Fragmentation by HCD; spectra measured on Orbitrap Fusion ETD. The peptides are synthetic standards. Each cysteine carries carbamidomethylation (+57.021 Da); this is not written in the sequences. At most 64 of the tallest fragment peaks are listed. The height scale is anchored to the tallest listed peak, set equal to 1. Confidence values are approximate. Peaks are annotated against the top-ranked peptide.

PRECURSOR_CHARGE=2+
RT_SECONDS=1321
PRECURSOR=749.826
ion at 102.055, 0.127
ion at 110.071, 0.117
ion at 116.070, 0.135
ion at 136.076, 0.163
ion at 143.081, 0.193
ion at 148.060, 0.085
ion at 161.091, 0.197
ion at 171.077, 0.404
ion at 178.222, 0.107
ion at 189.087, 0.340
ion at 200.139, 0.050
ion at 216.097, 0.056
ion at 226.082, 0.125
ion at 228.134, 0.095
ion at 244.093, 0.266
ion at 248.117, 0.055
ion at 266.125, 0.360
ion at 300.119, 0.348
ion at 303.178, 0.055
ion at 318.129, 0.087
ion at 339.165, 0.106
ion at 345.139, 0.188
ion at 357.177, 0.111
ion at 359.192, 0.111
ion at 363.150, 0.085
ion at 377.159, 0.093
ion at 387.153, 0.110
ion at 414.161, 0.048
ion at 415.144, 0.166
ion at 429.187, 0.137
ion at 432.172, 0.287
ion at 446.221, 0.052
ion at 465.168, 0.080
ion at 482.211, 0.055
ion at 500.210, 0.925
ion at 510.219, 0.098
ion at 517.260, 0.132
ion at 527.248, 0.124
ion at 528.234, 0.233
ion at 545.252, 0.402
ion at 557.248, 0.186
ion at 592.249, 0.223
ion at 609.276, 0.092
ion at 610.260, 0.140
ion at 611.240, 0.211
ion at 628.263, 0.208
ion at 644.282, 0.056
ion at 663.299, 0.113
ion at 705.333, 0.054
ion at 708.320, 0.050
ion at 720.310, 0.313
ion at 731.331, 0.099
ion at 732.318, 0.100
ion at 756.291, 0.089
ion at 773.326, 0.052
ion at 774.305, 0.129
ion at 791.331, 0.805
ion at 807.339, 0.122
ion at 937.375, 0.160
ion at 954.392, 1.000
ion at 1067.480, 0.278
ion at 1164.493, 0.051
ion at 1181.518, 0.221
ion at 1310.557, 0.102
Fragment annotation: 102.06 imm(E), 110.07 imm(H), 136.08 imm(Y), 148.06 y1, 161.09 a2, 171.08 b2-H2O, 189.09 b2, 200.14 int. NL-CO, 216.10 int. QS, 226.08 int. EN-H2O, 228.13 int. NL, 244.09 int. EN, 266.13 int. QH, 300.12 b3-H2O, 318.13 b3, 339.17 int. ENL-H2O, 345.14 y3-H2O, 357.18 int. ENL, 363.15 y3, 414.16 b4-H2O, 415.14 b4-NH3, 429.19 int. YQH, 432.17 b4, 500.21 y4, 517.26 a5, 527.25 b5-H2O, 528.23 b5-NH3, 545.25 b5, 557.25 int. YQHQ, 592.25 int. YYQH, 610.26 y5-H2O, 611.24 y5-NH3, 628.26 y5, 708.32 b6, 773.33 y6-H2O, 774.31 y6-NH3, 791.33 y6, 937.38 y7-NH3, 954.39 y7, 1067.48 y8, 1164.49 y9-NH3, 1181.52 y9, 1310.56 y10
Likeliest peptide: STENLYYQHQSE (99%)
Modifications: none
Molecular formula: C64H91N17O25
Calculated mass: 1497.6372 Da
Explained intensity: 81%
Bond coverage: 9 of 11
Order not shown by the fragments: S1-T2, Q10-S11